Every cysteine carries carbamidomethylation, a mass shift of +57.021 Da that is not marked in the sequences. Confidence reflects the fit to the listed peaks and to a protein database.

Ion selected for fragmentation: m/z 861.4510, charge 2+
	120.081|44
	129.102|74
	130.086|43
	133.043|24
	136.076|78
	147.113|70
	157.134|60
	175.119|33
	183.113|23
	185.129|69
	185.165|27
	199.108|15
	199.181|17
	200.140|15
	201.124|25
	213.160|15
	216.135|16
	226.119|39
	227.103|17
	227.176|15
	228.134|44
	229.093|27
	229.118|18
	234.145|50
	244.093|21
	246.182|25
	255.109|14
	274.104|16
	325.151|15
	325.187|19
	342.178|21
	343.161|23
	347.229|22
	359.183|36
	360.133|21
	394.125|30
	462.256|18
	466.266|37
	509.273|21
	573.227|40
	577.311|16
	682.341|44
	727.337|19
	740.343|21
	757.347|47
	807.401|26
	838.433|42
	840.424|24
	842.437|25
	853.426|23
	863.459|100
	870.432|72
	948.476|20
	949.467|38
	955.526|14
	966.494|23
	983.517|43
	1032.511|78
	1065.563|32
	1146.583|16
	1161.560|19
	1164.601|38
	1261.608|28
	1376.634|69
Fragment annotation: 147.113 [y1], 246.182 [y2], 466.266 [y4], 682.341 [y6], 838.433 [y8], 966.494 [y9], 1065.563 [y10], 185.129 [b2], 129.102 [y1-H2O], 130.086 [y1-NH3], 948.476 [y9-H2O], 949.467 [y9-NH3], 509.273 [b5-NH3], 157.134 [a2], 274.104 [internal SQ[+0.9840]G], 342.178 [internal LNN], 360.133 [internal NNM], 136.076 [imm(Y)]
Ranking: {"ALLNNMVQGVSQ[+0.9840]GYVK": "confident"}
Mods: deamidation on Q12 | Chemical formula: C75H124N20O24S | Error: +3.3 ppm | Intensity explained: 35% | Bonds covered: 8 of 15 | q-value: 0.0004 | Measured neutral mass: 1720.887 Da

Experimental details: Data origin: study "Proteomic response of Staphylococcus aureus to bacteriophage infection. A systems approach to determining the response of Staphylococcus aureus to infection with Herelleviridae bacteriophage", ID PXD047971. This one is from Staphylococcus aureus. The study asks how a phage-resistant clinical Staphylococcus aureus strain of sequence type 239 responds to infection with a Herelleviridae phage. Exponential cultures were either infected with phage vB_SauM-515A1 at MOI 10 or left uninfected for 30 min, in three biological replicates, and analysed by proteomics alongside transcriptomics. Sample details: strain: SA191REV (sequence type 239); material: cells; medium: LB. Proteins were proteolysed with trypsin. Source instrument: Q Exactive HF.